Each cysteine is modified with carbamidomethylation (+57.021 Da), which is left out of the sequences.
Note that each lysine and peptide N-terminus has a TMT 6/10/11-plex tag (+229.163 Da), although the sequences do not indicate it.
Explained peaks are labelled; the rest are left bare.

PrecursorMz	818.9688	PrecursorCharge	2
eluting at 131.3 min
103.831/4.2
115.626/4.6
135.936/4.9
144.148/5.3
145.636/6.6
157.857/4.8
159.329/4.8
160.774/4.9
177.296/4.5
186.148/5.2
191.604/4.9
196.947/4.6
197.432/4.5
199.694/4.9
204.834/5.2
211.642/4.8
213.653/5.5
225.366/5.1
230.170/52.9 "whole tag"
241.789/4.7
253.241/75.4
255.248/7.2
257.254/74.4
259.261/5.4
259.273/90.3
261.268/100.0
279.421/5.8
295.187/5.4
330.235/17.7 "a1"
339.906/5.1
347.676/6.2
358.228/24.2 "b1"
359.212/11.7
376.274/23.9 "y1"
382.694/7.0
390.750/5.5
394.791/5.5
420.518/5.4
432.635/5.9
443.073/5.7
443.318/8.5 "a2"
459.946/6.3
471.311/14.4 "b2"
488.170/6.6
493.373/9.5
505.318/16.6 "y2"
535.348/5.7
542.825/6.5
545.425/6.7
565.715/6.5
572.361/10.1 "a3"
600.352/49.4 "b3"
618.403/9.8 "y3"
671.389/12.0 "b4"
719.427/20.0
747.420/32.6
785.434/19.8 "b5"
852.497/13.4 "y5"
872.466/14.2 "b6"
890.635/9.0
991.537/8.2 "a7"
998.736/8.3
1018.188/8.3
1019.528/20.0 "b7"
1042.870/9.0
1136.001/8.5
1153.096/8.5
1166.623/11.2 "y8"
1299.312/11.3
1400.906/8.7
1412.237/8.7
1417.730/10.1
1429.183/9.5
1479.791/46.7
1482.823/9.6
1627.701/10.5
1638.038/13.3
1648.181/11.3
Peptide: QLEANSFLEK (99%)
Modified residues: only the fixed ones
Formula: C68[13C]8H123N15[15N]2O22
Monoisotopic mass: 1635.9238 Da
Precursor error: -0.4 ppm
Intensity explained: 29%
Bonds covered: 9 of 9
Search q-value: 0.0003
Source protein: 20S proteasome subunit alpha 1 (MGAL_10B071833, A0A8B6F3A2)
Position in protein: 146-155
Order not shown by the fragments: none

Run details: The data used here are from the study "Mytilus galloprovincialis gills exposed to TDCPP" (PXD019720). Species of origin: Mytilus galloprovincialis. The sample: run type: fraction series; material: gills; mixed conditions: control, solvent control (acetone) and TDCPP 10 µg/L at 7 and 28 days; extract: high pH reversed-phase peptide fraction; fraction: fraction 4. Peptides were produced with trypsin as the protease. Instrument: LTQ Orbitrap Elite.